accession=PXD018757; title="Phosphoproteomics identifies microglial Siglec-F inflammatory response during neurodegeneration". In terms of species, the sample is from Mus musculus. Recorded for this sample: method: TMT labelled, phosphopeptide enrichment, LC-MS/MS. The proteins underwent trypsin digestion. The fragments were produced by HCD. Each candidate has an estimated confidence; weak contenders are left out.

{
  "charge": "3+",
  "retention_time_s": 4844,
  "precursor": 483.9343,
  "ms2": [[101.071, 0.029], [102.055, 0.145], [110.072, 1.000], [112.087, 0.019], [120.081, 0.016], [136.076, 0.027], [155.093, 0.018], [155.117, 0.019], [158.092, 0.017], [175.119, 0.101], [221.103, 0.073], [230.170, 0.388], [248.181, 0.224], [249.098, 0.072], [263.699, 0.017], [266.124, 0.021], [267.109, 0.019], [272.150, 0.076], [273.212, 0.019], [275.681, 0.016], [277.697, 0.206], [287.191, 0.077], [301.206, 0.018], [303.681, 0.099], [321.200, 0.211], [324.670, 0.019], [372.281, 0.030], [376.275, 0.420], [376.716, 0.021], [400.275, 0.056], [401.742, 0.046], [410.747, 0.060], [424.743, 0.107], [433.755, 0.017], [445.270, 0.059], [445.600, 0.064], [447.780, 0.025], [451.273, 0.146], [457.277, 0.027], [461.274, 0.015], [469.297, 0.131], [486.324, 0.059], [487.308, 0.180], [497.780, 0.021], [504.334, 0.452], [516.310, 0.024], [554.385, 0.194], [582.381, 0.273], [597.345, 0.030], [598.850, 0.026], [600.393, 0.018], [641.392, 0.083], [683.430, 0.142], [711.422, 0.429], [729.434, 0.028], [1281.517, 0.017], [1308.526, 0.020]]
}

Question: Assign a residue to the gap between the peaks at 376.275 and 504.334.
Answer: The gap amounts to 128.059; the matching residue is glutamine (Q) at residue mass 128.059.

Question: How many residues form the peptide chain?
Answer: It has 8 residues.

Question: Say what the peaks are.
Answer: {"376.275": "y1", "504.334": "y2", "641.392": "y3", "321.200": "y3 2+", "287.191": "b1", "400.275": "b2", "486.324": "y2-H2O", "487.308": "y2-NH3", "376.716": "y4-H2O 2+", "469.297": "b3-H3PO4", "582.381": "b4-H3PO4", "711.422": "b5-H3PO4", "424.743": "b6-H3PO4 2+", "372.281": "a2", "451.273": "precursor-H3PO4 3+", "249.098": "internal EH-H2O", "266.124": "internal HQ", "267.109": "internal EH", "101.071": "imm(Q)", "102.055": "imm(E)", "110.072": "imm(H)", "230.170": "whole tag"}

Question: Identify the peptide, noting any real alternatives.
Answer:
1. [TMT6plex]-GLS[Phospho]LEHQK[TMT6plex] [0.99]

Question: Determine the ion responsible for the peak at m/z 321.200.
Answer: The ion at m/z 321.200 is y3 2+, corresponding to the last 3 residues (HQK), charge 2+.

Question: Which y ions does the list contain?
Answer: y1, y2 and y3.

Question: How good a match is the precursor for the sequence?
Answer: Taking 483.9338 as the calculated m/z, the error equals +1.1 ppm.